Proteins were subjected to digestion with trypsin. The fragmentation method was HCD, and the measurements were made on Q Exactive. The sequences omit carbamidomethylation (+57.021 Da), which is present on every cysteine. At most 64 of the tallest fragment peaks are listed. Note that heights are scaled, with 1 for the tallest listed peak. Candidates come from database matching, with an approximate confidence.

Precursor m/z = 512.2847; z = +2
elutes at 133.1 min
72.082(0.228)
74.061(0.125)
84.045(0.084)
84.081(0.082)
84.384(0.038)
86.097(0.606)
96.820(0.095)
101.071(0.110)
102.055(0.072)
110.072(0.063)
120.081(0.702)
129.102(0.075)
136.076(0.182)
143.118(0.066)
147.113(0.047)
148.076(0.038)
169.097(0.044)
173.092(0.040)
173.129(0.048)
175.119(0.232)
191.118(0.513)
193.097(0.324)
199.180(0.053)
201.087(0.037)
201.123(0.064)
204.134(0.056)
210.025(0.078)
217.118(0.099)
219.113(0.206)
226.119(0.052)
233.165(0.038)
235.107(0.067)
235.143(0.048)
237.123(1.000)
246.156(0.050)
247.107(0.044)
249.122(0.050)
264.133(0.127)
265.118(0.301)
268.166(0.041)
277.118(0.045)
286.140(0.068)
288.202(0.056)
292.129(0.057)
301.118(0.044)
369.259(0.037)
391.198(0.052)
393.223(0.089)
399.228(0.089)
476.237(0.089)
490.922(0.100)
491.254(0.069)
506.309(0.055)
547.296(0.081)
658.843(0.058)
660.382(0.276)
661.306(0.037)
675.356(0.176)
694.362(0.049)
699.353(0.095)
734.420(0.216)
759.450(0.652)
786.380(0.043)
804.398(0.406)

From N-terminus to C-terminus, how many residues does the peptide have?
Peptide length = 8 residues.

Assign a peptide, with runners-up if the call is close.
1. TYVIRPQF (0.95)

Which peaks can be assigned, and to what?
237.123 is a2, 120.081 is immonium F, 759.450 is y6, 86.097 is immonium L/I, 265.118 is b2, 660.382 is y5, 72.082 is immonium V, 136.076 is immonium Y, 74.061 is a1, 101.071 is immonium Q, 84.045 is immonium Q-NH3, 547.296 is y4, 226.119 is int PQ, 391.198 is y3, 277.118 is y2-NH3, 247.107 is b2-H2O, 148.076 is y1-H2O, 369.259 is int VIR

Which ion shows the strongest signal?
m/z 237.123 is assigned as a2, that is, the first 2 residues (TY), charge 1+, minus CO.

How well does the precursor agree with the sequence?
The error is -0.1 ppm, given a calculated m/z of 512.2847.

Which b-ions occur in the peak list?
b2.

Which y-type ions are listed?
y3, y4, y5 and y6.